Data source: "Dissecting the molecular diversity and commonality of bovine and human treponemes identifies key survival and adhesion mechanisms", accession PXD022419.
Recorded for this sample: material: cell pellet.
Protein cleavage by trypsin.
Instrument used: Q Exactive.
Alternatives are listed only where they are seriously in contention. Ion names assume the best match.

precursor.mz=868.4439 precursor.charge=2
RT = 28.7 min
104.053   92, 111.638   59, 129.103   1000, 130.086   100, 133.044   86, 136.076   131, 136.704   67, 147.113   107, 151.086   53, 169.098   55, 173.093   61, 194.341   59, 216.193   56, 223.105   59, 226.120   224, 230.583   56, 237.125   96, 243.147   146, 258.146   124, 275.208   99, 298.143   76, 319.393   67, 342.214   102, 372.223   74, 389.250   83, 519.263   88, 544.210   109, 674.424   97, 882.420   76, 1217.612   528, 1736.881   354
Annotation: y1 +K (147.113), y2 +K (275.208), y3 +N (389.250), y6 +TAL (674.424), y11 (1217.612), b5 (519.263), y1-H2O (129.103), y1-NH3 (130.086), y3-NH3 (372.223), internal-PAEMD (544.210), immonium M (104.053)
Proposed peptide: KTGMTPAEMDTALNKK
Match confidence: 0.90
Modified residues: none
Molecular formula: C72H126N20O25S2
Matched intensity: 54%
Precursor neutral mass: 1734.873 Da
Order not shown by the fragments: K1-T5, P6-D10, T11-L13